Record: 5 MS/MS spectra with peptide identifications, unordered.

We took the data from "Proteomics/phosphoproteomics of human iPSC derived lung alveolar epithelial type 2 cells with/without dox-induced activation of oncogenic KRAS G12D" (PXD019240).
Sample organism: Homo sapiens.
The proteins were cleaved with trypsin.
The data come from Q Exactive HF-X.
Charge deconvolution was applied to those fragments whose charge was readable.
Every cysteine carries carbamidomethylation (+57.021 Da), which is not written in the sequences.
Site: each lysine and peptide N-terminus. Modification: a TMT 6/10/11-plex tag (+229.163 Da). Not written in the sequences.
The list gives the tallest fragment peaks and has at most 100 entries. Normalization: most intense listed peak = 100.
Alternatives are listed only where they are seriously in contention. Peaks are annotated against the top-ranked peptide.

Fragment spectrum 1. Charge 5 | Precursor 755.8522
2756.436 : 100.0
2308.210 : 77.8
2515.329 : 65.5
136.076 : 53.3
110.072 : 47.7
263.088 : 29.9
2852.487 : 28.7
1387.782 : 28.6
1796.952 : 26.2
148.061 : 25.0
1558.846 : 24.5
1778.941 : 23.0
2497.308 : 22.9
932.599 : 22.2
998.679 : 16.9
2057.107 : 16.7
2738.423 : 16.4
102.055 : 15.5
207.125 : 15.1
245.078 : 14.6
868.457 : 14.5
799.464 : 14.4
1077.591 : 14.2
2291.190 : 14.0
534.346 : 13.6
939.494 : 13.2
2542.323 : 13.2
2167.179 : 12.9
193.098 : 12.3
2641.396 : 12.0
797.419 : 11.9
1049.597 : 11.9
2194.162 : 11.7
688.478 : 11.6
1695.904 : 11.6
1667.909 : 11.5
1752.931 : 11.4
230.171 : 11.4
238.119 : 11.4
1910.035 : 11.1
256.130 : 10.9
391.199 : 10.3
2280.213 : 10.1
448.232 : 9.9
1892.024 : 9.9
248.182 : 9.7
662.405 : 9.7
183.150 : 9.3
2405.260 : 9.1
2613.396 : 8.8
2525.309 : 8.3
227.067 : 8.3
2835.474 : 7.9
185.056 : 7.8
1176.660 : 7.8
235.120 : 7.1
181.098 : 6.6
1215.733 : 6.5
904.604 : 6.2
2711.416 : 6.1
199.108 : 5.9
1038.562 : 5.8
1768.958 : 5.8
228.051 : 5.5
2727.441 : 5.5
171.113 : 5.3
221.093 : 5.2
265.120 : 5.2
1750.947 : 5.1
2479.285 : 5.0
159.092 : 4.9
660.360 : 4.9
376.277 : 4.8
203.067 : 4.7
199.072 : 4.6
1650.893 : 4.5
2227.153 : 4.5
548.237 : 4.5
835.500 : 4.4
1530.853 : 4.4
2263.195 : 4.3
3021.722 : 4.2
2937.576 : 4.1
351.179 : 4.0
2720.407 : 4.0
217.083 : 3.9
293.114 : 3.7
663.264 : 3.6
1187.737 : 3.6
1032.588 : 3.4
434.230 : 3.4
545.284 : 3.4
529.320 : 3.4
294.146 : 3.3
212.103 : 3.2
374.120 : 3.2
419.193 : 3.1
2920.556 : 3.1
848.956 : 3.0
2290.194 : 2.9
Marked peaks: 110.072 (imm. H), 998.679 (y5+), 102.055 (imm. E), 868.457 (b6+), 939.494 (b7+), 797.419 (b5+), 230.171 (whole tag), 1038.562 (b8+), 660.360 (b4+), 376.277 (y1+), 529.320 (b3+)
Interpretation: AVEMHAAVIAAVKPLSSSSVLQEPPAKK - 90%
Formula: C159[13C]16H296N38[15N]4O46S; Protein match: Zinc finger CCCH domain-containing protein 11A (ZC3H11A, O75152)

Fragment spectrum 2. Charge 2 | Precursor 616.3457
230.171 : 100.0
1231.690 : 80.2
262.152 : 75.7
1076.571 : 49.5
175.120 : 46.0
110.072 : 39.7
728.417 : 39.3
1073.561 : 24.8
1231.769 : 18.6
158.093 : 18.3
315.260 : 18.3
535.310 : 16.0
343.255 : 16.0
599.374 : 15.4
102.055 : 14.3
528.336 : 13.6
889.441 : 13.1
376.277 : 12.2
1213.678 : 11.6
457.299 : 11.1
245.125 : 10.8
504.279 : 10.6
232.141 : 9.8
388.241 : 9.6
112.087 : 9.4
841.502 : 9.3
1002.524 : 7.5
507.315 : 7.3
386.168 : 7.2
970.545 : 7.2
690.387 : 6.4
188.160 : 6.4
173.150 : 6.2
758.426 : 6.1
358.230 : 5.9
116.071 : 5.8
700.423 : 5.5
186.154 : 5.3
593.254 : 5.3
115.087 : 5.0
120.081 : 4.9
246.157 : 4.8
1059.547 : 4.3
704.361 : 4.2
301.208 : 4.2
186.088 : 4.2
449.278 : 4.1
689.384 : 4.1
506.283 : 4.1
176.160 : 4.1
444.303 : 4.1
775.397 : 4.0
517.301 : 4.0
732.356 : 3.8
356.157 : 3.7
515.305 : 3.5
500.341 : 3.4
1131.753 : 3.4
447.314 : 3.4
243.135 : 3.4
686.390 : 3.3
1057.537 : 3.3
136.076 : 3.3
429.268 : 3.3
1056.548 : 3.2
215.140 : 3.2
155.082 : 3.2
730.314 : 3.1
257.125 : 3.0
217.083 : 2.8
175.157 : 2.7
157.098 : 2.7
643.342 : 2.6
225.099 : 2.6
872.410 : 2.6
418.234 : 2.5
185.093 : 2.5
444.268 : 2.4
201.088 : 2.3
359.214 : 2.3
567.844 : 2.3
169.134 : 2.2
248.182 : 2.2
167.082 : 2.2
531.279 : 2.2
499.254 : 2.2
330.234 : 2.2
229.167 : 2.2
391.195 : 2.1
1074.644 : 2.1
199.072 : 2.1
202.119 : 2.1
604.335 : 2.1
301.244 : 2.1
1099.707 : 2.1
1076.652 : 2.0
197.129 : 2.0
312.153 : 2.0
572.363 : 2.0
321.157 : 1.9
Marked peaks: 230.171 (whole tag), 1231.690 (p+), 262.152 (y2+), 175.120 (y1+), 728.417 (b5+), 158.093 (y1-NH3+), 315.260 (a1+), 343.255 (b1+), 599.374 (b4+), 102.055 (imm. E), 528.336 (b3+), 889.441 (y8+), 457.299 (b2+), 245.125 (y2-NH3+), 504.279 (y4+), 112.087 (imm. R-NH3), 841.502 (b6+), 386.168 (int NAAE), 970.545 (b7+), 700.423 (a5+), 704.361 (y6+), 775.397 (y7+), 500.341 (a3+), 257.125 (int NAA), 872.410 (y8-NH3+), 391.195 (y3+)
Interpretation: INAAEIESR - 99%
Formula: C49[13C]4H91N14[15N]O18; Protein match: Tyrosine-protein phosphatase non-receptor type 11 (PTPN11, Q06124)

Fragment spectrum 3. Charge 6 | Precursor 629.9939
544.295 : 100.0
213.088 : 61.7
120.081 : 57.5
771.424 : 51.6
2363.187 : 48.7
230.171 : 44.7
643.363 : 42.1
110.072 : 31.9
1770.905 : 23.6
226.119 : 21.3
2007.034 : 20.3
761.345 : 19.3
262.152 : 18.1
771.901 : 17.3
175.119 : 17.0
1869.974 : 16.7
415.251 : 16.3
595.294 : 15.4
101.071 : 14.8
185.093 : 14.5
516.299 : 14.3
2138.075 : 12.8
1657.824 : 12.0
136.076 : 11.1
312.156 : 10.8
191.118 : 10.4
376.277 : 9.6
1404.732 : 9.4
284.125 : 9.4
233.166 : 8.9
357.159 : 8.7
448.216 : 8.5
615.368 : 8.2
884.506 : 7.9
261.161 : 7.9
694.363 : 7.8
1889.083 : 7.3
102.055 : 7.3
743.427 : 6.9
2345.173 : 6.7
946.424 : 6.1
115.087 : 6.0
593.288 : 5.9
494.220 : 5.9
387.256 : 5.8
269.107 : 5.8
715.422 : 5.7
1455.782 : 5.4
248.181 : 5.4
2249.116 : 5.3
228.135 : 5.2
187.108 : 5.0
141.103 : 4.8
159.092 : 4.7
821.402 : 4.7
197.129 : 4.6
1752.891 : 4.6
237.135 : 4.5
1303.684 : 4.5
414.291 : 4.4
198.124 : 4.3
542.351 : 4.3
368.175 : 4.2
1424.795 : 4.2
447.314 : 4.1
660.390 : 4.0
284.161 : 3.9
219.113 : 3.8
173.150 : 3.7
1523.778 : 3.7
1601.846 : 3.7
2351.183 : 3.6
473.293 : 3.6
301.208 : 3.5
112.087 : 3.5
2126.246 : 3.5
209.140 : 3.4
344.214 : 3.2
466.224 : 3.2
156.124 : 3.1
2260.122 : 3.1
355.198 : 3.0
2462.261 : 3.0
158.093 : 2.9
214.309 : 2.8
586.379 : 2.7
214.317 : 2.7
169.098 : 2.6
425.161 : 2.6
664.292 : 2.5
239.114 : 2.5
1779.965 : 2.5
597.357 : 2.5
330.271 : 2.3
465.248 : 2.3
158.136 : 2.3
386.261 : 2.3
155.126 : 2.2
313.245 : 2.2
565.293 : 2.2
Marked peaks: 544.295 (b4+), 120.081 (imm. F), 771.424 (b6+), 230.171 (whole tag), 643.363 (b5+), 110.072 (imm. H), 761.345 (y7+), 262.152 (y2+), 175.119 (y1+), 415.251 (b3+), 101.071 (imm. Q), 516.299 (a4+), 312.156 (int PDV), 1404.732 (y11+), 284.125 (int APD), 357.159 (int PQM), 448.216 (y4+), 615.368 (a5+), 884.506 (b7+), 694.363 (y11-NH3++), 102.055 (imm. E), 743.427 (a6+), 2345.173 (y19-NH3+), 946.424 (y9+), 593.288 (int PQMHV), 494.220 (int PQMH), 387.256 (a3+), 1752.891 (b15-NH3+), 1303.684 (y10+), 368.175 (int MHV), 1523.778 (y12-H2O+), 112.087 (imm. R-NH3), 344.214 (b2+), 158.093 (y1-NH3+), 664.292 (y6+), 465.248 (int HVID)
Interpretation: GGAEVQIFAPDVPQMHVIDHTKGQPSEGESR - 90%
Formula: C158[13C]8H262N44[15N]2O52S; Protein match: Glutamine amidotransferase-like class 1 domain-containing protein 3, mitochondrial (GATD3, P0DPI2)

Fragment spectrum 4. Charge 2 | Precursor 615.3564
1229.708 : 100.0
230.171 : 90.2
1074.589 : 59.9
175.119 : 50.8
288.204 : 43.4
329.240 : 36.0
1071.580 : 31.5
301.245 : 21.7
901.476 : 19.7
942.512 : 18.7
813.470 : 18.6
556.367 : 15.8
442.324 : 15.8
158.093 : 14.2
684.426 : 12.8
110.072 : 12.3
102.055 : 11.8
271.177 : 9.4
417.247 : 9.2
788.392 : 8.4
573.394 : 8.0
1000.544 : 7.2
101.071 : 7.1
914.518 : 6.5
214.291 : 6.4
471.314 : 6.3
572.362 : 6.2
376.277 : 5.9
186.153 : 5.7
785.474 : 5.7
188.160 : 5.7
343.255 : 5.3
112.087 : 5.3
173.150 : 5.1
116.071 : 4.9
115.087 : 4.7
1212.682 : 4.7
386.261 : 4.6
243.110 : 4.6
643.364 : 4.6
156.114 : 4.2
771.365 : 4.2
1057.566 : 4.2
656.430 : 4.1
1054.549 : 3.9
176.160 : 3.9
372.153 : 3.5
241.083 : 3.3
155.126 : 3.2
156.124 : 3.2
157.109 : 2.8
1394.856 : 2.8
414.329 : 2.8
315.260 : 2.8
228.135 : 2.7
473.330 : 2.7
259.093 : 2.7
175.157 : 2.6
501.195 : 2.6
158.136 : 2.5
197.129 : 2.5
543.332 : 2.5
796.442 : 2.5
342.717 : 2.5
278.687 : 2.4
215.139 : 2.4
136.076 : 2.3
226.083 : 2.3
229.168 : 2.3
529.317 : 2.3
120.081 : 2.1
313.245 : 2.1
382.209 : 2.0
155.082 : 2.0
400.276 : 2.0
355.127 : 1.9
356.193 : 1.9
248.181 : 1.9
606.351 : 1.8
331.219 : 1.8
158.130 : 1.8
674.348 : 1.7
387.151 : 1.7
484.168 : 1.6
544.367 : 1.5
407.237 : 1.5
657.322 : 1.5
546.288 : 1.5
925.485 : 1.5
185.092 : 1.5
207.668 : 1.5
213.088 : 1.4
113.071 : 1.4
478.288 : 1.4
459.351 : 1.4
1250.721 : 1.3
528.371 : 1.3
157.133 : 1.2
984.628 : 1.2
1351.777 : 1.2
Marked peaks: 1229.708 (p+), 230.171 (whole tag), 175.119 (y1+), 288.204 (y2+), 329.240 (b1+), 301.245 (a1+), 901.476 (y7+), 942.512 (b6+), 813.470 (b5+), 556.367 (b3+), 442.324 (b2+), 158.093 (y1-NH3+), 684.426 (b4+), 102.055 (imm. E), 271.177 (y2-NH3+), 417.247 (y3+), 788.392 (y6+), 101.071 (imm. Q), 914.518 (a6+), 785.474 (a5+), 112.087 (imm. R-NH3), 771.365 (y6-NH3+), 656.430 (a4+), 372.153 (int NQE), 157.109 (y1-H2O+), 414.329 (a2+), 501.195 (int NQEE), 796.442 (b5-NH3+), 356.193 (int INQ), 606.351 (p-H2O++), 674.348 (y5+), 387.151 (int QEE), 657.322 (y5-NH3+), 546.288 (y4+), 925.485 (b6-NH3+), 528.371 (a3+)
Interpretation: VINQEELR - 99%
Formula: C50[13C]4H93N14[15N]O17; Protein match: Zinc finger protein 830 (ZNF830, Q96NB3)

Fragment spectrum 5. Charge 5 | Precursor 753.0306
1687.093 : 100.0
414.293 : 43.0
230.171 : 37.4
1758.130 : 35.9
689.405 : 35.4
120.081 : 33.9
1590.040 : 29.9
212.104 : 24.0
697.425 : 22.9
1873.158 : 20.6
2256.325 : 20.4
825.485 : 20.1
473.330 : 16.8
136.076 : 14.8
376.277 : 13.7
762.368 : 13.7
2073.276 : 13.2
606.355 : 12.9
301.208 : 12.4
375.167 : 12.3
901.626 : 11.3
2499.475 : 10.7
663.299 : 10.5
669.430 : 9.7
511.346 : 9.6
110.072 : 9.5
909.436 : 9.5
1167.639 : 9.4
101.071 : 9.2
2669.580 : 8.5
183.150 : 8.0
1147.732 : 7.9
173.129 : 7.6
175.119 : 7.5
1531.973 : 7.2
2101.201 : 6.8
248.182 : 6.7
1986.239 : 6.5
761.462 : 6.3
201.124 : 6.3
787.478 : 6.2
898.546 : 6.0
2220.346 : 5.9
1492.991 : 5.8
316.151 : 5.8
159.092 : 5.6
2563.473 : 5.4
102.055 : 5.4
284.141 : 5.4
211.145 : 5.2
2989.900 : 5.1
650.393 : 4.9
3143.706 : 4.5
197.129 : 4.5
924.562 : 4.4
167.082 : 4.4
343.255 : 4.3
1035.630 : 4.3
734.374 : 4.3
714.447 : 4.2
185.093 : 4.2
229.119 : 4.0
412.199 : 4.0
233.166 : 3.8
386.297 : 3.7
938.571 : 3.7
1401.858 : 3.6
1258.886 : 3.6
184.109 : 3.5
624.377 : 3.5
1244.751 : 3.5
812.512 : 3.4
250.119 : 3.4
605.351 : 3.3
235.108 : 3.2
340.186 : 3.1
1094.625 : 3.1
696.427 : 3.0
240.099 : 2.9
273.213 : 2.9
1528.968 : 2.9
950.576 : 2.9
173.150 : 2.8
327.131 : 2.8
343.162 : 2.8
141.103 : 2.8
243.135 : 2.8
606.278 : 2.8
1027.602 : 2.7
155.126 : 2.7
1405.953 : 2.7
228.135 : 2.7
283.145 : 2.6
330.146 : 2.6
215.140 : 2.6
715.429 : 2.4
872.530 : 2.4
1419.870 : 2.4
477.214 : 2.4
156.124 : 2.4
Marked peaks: 1687.093 (y9+), 414.293 (b2+), 230.171 (whole tag), 1758.130 (y10+), 120.081 (imm. F), 1590.040 (y8+), 212.104 (int PN), 697.425 (b4+), 1873.158 (y11+), 825.485 (b5+), 136.076 (imm. Y), 376.277 (y1+), 2073.276 (y13+), 301.208 (b1+), 375.167 (int PNY), 901.626 (y4+), 669.430 (a4+), 511.346 (b3+), 1167.639 (b8+), 101.071 (imm. Q), 183.150 (int LP-CO), 173.129 (int SI-CO), 1986.239 (y12+), 201.124 (int SI), 2220.346 (y14+), 1492.991 (y7+), 316.151 (int SID), 159.092 (imm. W), 284.141 (int PW), 211.145 (int LP), 167.082 (int PS-H2O), 185.093 (int PS), 229.119 (int ID), 412.199 (int PWQ), 386.297 (a2+), 938.571 (b6+), 1258.886 (y5+), 184.109 (int PN-CO), 235.108 (int FS), 273.213 (a1+), 327.131 (int NDP), 343.162 (int LND), 1405.953 (y6+), 228.135 (int LN)
Interpretation: ALPWQLNDPNYFSIDAPPSFKPAKK - 99%
Formula: C167[13C]16H278N36[15N]4O44; Protein match: INO80 complex subunit C (INO80C, Q6PI98)